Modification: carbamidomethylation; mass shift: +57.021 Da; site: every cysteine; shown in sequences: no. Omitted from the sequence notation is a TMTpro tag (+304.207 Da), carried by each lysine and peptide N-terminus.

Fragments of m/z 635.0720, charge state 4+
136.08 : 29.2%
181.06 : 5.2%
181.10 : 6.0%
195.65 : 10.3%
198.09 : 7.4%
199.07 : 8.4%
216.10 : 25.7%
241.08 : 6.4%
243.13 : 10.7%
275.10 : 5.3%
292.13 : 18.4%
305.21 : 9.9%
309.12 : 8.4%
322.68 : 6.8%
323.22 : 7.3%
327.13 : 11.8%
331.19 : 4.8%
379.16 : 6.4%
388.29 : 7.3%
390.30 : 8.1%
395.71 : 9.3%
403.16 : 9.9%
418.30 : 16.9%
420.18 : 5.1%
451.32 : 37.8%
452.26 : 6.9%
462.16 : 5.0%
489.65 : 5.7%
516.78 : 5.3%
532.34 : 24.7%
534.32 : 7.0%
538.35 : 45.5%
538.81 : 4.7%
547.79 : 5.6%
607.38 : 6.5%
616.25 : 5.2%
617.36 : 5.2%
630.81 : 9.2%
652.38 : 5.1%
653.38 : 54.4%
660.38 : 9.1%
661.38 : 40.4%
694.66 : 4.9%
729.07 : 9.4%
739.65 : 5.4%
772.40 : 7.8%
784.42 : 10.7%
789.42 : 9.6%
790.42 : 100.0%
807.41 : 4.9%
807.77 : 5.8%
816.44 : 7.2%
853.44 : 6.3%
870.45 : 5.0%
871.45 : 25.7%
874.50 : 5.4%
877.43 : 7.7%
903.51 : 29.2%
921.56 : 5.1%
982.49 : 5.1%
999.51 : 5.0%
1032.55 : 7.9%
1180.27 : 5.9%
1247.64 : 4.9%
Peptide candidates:
1. INEELESQYQQSMDSK (confidence 99%)
Formula: C95[13C]14H175N23[15N]4O39S | Calculated monoisotopic mass: 2536.2612 Da | Precursor error: -0.9 ppm | Matched intensity: 68% | Cleavages seen: 13 of 15 | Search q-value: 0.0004 | Protein match: Small acidic protein (SMAP, O00193) | Taxon: Homo sapiens | Neutral mass: 2536.259 Da | Residues whose order the peaks leave open: S7-Q8, Y9-Q10
Interpreted peaks:
136.08 : 29.2% = imm(Y)
181.06 : 5.2% = none
181.10 : 6.0% = none
195.65 : 10.3% = none
198.09 : 7.4% = internal SQ-H2O
199.07 : 8.4% = none
216.10 : 25.7% = internal SQ
241.08 : 6.4% = none
243.13 : 10.7% = internal EL
275.10 : 5.3% = none
292.13 : 18.4% = internal QY
305.21 : 9.9% = intact tag
309.12 : 8.4% = none
322.68 : 6.8% = none
323.22 : 7.3% = none
327.13 : 11.8% = none
331.19 : 4.8% = none
379.16 : 6.4% = internal SQY
388.29 : 7.3% = none
390.30 : 8.1% = a1
395.71 : 9.3% = none
403.16 : 9.9% = none
418.30 : 16.9% = b1
420.18 : 5.1% = internal QYQ
451.32 : 37.8% = y1
452.26 : 6.9% = none
462.16 : 5.0% = internal QSMD
489.65 : 5.7% = none
516.78 : 5.3% = none
532.34 : 24.7% = b2
534.32 : 7.0% = none
538.35 : 45.5% = y2
538.81 : 4.7% = none
547.79 : 5.6% = none
607.38 : 6.5% = none
616.25 : 5.2% = none
617.36 : 5.2% = none
630.81 : 9.2% = precursor-NH3^4
652.38 : 5.1% = none
653.38 : 54.4% = y3
660.38 : 9.1% = none
661.38 : 40.4% = b3
694.66 : 4.9% = none
729.07 : 9.4% = none
739.65 : 5.4% = none
772.40 : 7.8% = none
784.42 : 10.7% = y4
789.42 : 9.6% = none
790.42 : 100.0% = b4
807.41 : 4.9% = none
807.77 : 5.8% = none
816.44 : 7.2% = none
853.44 : 6.3% = y5-H2O
870.45 : 5.0% = none
871.45 : 25.7% = y5
874.50 : 5.4% = none
877.43 : 7.7% = none
903.51 : 29.2% = b5
921.56 : 5.1% = none
982.49 : 5.1% = y6-NH3
999.51 : 5.0% = y6
1032.55 : 7.9% = b6
1180.27 : 5.9% = none
1247.64 : 4.9% = b8

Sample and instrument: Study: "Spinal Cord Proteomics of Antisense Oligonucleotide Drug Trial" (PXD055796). Source species: Homo sapiens. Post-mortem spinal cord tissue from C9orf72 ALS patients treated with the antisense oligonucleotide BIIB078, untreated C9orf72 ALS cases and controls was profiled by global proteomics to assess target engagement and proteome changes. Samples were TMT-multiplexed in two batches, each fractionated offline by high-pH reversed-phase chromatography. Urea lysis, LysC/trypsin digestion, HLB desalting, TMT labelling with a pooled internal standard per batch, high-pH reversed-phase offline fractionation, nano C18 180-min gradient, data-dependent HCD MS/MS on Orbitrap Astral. Recorded for this sample: run type: fraction series; material: spinal cord tissue; extract: high-pH reversed-phase peptide fraction; fraction: 54. Digestion was done with trypsin. MS/MS on Orbitrap Astral, fragmentation by HCD.